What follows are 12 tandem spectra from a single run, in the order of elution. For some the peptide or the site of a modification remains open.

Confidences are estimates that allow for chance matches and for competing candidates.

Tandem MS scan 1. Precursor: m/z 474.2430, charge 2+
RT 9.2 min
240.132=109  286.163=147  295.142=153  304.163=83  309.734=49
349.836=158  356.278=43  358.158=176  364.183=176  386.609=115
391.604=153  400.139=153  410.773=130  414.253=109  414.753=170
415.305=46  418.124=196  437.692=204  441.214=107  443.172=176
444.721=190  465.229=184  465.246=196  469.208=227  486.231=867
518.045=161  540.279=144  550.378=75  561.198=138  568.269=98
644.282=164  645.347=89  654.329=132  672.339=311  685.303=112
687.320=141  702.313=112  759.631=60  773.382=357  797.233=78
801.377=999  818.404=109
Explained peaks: none made
Top hit: unknown

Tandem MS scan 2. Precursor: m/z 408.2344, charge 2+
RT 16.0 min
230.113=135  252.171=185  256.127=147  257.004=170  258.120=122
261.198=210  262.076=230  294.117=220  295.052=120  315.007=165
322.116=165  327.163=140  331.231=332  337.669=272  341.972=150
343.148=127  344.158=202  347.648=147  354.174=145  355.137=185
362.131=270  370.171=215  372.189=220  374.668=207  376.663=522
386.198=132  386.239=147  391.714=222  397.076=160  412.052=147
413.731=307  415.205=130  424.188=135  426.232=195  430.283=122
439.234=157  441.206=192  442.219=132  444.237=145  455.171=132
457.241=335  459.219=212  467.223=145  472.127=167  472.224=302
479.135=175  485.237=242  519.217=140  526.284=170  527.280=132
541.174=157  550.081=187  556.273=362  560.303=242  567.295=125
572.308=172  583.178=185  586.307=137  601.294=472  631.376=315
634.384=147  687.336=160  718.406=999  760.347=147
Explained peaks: none made
Top hit: no reliable match

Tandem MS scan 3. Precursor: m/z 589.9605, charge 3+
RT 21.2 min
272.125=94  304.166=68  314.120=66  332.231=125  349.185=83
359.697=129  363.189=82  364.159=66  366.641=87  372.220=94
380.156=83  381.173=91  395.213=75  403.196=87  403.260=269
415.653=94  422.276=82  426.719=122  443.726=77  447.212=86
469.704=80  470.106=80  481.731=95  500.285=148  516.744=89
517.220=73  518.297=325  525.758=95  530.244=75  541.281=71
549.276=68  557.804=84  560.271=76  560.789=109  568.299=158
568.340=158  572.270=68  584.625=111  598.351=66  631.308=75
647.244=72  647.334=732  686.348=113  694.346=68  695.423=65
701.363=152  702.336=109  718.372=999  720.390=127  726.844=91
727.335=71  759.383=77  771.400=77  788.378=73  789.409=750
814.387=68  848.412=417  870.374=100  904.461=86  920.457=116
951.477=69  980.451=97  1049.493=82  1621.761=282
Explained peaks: none made
Top hit: unassigned

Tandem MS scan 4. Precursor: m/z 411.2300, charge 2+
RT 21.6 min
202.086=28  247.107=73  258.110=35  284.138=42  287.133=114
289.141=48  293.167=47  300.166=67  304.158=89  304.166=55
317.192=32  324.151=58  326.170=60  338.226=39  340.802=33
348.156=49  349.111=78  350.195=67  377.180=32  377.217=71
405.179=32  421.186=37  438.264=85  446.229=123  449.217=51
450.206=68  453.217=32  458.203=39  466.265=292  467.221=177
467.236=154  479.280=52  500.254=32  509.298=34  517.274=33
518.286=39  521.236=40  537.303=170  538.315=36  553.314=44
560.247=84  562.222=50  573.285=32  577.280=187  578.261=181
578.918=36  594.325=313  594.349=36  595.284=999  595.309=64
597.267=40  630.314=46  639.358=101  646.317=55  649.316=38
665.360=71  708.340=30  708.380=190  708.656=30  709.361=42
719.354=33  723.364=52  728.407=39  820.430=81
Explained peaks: none made
Top hit: unidentified

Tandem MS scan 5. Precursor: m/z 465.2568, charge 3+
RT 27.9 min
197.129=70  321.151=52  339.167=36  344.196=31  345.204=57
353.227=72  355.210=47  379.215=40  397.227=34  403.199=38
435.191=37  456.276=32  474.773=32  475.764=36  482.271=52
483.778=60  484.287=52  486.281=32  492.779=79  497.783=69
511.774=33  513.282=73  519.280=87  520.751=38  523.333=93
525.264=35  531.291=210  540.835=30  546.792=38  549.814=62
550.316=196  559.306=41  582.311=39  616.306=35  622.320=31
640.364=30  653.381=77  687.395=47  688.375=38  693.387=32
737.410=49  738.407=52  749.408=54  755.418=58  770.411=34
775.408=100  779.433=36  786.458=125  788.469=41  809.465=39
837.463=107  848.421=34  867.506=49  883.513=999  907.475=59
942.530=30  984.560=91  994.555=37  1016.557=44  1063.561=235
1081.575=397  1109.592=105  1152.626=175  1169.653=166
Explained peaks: none made
Top hit: unknown

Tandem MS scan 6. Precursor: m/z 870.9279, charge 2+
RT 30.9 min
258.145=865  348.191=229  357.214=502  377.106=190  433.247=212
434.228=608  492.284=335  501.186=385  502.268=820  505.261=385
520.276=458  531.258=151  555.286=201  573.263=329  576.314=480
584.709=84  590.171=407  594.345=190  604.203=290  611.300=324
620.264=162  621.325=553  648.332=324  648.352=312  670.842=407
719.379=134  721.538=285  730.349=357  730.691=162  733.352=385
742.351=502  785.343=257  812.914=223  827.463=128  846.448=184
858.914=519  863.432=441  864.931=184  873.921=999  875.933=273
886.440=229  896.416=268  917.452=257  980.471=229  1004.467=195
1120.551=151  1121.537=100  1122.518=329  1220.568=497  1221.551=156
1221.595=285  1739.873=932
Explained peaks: none made
Top hit: unidentified
Several fragments fit a peptide of similar m/z: SGLYVTSDAQAAAAAESK, charge 2, m/z 870.43; its peaks: 258.145 = b3, 434.228 = y4, 505.261 = y5, 520.276 = b5, 621.325 = b6, 1220.568 = y13

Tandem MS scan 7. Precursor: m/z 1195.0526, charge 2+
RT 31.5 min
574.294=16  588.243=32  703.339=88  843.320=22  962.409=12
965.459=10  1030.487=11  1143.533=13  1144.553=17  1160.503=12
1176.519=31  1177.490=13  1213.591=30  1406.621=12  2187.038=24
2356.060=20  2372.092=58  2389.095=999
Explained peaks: none made
Top hit: no peptide assigned

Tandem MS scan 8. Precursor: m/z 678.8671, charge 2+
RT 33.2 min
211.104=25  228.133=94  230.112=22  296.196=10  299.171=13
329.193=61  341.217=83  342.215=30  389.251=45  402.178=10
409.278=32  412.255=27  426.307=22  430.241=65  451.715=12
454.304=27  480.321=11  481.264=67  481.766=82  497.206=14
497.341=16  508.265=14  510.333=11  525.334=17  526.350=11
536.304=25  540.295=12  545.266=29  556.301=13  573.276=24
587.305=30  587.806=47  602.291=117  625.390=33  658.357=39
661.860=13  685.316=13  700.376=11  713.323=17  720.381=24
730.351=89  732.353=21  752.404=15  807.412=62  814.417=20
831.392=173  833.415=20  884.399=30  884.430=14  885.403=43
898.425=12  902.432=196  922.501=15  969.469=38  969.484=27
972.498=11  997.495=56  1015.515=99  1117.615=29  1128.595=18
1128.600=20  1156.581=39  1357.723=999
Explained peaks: none made
Top hit: no reliable match

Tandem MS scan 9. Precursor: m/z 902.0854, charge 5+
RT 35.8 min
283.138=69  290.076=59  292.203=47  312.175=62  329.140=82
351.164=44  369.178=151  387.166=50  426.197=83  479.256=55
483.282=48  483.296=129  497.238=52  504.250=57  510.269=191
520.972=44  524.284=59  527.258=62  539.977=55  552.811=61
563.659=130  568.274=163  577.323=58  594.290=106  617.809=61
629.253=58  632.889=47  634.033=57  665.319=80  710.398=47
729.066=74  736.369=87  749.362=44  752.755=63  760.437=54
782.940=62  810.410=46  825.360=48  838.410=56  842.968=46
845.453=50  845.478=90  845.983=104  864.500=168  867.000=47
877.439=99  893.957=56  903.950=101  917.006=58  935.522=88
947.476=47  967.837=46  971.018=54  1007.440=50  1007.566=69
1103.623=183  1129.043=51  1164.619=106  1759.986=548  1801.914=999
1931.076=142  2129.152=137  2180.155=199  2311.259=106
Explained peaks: none made
Top hit: no reliable match

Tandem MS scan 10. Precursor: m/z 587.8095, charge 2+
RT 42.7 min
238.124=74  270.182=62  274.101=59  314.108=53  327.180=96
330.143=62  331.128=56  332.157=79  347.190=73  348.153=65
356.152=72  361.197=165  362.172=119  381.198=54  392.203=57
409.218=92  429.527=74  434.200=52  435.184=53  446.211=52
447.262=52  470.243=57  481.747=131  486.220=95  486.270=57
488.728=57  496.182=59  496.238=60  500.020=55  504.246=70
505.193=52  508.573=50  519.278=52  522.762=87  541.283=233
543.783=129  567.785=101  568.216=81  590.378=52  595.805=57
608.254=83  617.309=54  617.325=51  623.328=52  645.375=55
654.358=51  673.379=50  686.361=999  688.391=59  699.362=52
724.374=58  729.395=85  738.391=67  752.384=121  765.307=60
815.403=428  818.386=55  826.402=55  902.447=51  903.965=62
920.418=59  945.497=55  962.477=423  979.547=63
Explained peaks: none made
Top hit: unidentified

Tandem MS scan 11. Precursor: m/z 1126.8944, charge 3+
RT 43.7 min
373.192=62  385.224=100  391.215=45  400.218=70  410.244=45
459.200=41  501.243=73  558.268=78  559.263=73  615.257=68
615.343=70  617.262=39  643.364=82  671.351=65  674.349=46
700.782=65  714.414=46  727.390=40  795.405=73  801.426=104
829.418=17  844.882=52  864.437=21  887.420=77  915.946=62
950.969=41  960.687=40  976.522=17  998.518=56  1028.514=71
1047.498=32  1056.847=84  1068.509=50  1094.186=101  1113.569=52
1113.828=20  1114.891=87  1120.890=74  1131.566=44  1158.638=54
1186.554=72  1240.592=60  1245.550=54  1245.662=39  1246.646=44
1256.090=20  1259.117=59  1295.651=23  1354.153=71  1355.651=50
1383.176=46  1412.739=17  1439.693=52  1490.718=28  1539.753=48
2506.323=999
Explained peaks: none made
Top hit: no confident match

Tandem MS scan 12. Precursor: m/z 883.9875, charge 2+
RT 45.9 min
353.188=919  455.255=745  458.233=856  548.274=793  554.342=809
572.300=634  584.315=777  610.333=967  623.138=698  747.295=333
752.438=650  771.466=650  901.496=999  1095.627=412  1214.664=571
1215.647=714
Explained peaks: none made
Top hit: unknown

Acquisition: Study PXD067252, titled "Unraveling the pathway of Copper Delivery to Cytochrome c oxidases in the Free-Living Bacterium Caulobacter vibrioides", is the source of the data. The sample comes from Caulobacter vibrioides NA1000. Conditions of this sample: strain: NA1000; material: whole cells. Proteolysis: trypsin. The instrument used was timsTOF Pro.